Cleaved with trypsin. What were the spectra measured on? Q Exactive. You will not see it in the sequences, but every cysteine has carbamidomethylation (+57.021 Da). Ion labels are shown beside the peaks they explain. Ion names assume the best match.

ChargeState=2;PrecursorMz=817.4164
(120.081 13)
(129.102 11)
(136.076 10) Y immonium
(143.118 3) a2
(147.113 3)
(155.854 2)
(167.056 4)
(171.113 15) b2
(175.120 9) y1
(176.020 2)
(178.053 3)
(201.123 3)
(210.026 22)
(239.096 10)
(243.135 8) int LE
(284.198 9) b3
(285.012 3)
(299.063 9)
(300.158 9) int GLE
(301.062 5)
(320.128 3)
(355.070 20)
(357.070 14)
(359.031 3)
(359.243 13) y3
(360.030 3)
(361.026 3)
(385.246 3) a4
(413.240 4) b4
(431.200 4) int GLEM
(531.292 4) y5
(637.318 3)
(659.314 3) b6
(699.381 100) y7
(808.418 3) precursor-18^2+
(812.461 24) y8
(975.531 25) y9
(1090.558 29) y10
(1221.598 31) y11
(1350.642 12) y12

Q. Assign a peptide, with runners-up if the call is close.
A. IGLEMDYLPAGDLAR
Confidence in the match: 0.99
Not ruled out: none